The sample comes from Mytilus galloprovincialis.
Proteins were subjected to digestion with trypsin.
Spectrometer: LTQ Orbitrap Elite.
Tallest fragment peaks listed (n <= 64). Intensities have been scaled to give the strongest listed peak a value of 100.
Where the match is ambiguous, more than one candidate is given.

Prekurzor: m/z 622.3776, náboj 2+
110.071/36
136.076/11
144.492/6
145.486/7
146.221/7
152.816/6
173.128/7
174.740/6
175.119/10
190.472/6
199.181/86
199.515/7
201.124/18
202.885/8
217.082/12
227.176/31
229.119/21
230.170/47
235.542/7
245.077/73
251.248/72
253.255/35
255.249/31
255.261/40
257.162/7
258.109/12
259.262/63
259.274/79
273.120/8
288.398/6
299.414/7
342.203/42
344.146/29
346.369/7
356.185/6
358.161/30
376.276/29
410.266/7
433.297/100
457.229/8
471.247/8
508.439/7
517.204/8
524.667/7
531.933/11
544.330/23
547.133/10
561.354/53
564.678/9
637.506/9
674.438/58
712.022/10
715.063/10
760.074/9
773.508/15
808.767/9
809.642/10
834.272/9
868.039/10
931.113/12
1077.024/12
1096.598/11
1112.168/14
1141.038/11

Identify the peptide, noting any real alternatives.
IIDEVLQGK[TMT6plex]
Assignment confidence: near certain

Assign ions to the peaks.
433.297 (y2), 199.181 (a2), 674.438 (y4), 561.354 (y3), 230.170 (tag ion), 342.203 (b3), 227.176 (b2), 358.161 (int IDE), 376.276 (y1), 344.146 (int DEV), 544.330 (y3-NH3), 773.508 (y5), 457.229 (int IDEV), 471.247 (b4)

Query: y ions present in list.
y1, y2, y3, y4 and y5.

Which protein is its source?
C1q domain-containing protein (MGAL_10B017368, A0A8B6DG09), residues 113 to 121.

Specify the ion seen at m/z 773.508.
What appears at m/z 773.508 is y5, namely the last 5 residues (VLQGK), charge 1+.